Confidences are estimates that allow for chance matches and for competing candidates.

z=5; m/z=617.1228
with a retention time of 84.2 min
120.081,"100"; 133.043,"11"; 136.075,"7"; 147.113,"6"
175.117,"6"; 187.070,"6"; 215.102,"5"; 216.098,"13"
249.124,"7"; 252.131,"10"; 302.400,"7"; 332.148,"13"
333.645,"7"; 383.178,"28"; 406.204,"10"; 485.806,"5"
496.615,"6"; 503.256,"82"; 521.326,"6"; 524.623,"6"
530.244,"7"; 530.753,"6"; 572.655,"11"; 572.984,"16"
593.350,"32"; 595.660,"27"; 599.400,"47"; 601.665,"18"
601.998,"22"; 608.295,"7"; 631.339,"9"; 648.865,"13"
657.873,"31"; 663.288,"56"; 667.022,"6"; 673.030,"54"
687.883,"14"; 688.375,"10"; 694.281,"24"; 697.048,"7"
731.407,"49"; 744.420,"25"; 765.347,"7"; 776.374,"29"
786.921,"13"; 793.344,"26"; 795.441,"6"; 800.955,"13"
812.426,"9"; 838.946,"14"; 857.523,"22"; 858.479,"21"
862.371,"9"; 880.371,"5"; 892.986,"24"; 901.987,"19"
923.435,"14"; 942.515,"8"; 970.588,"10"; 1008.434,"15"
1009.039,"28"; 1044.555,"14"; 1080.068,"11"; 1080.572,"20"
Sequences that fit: {"RLEK(cam)EVGTPHGIILDSVDAAFIC(cam)PGSSR": 0.35, "RLEKEVGTPH(cam)GIILDSVDAAFIC(cam)PGSSR": 0.30}
The site of the modification is ambiguous.
Observed mass: 3080.578 Da
Labelled peaks (best match):
imm. F: 120.081
imm. C(cam): 133.043
y1: 175.117
DA internal: 187.070
VD internal: 215.102
y5(2+): 252.131
y6(2+): 332.148
y4: 406.204
b13(3+): 496.615
y5: 503.256
b15(3+): 572.655
b15(3+) M+1: 572.984
b16(3+): 601.665
b16(3+) M+1: 601.998
b11(2+): 631.339
y6: 663.288
b18(3+): 673.030
b12(2+): 687.883
b13(2+): 744.420
y7: 776.374
b6-17: 795.441
b14(2+): 800.955
b15(2+): 858.479
b16-18(2+): 892.986
b16(2+): 901.987
y8: 923.435
b17-18(2+): 942.515
b18(2+): 1009.039
b19(2+): 1044.555
b20(2+): 1080.068
b20(2+) M+1: 1080.572

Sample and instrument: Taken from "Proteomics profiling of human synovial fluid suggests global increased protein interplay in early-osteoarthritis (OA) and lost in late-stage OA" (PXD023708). Sample origin: Homo sapiens. Sample details: material: synovial fluid; clinical group: knee osteoarthritis. Enzyme: trypsin. Acquisition details: instrument Q Exactive HF-X, fragmentation HCD.